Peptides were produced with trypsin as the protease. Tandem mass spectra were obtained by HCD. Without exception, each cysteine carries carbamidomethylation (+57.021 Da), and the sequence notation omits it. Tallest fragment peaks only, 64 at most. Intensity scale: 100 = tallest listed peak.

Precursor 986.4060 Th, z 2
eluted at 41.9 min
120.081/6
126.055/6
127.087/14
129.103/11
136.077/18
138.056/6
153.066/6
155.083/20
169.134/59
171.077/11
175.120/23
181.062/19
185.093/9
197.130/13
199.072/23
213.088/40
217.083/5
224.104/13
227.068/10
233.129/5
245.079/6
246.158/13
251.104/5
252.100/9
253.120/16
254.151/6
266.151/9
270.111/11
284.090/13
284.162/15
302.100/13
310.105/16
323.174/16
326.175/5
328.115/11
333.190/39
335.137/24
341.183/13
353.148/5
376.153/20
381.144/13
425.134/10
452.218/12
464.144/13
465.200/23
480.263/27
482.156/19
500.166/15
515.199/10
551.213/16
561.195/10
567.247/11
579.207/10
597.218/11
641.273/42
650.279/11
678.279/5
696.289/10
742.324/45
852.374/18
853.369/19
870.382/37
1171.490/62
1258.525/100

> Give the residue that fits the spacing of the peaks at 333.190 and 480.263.
The gap comes to 147.073. The residue that fits is phenylalanine (F), residue mass 147.068.

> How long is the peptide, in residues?
Its length is 17 residues.

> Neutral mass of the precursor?
Using (m/z − 1.00728) × 2, the mass is 1970.797 Da.

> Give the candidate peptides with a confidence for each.
1) ESEDGPVSWDQ[Deamidated]TCFSAR	99%

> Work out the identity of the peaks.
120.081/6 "imm(F)"
126.055/6 "?"
127.087/14 "?"
129.103/11 "?"
136.077/18 "?"
138.056/6 "?"
153.066/6 "?"
155.083/20 "?"
169.134/59 "?"
171.077/11 "?"
175.120/23 "y1"
181.062/19 "?"
185.093/9 "?"
197.130/13 "?"
199.072/23 "b2-H2O"
213.088/40 "?"
217.083/5 "b2"
224.104/13 "?"
227.068/10 "?"
233.129/5 "?"
245.079/6 "?"
246.158/13 "y2"
251.104/5 "?"
252.100/9 "?"
253.120/16 "?"
254.151/6 "internal-GPV"
266.151/9 "internal-PVS-H2O"
270.111/11 "internal-DGP"
284.090/13 "internal-EDG-H2O"
284.162/15 "internal-PVS"
302.100/13 "internal-EDG"
310.105/16 "?"
323.174/16 "?"
326.175/5 "?"
328.115/11 "b3-H2O"
333.190/39 "y3"
335.137/24 "?"
341.183/13 "internal-GPVS"
353.148/5 "?"
376.153/20 "?"
381.144/13 "?"
425.134/10 "?"
452.218/12 "?"
464.144/13 "?"
465.200/23 "?"
480.263/27 "y4"
482.156/19 "?"
500.166/15 "b5-H2O"
515.199/10 "?"
551.213/16 "?"
561.195/10 "?"
567.247/11 "?"
579.207/10 "?"
597.218/11 "b6-H2O"
641.273/42 "?"
650.279/11 "?"
678.279/5 "?"
696.289/10 "b7-H2O"
742.324/45 "?"
852.374/18 "y7-H2O"
853.369/19 "?"
870.382/37 "y7"
1171.490/62 "y9"
1258.525/100 "y10"

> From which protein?
Zinc transporter ZIP12 (SLC39A12, Q504Y0), residues 298 to 314.

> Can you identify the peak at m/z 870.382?
m/z 870.382 is due to y7, that is, the last 7 residues (QTCFSAR), charge 1+.

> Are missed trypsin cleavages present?
The peptide contains none.

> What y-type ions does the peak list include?
y1, y2, y3, y4, y7, y9 and y10.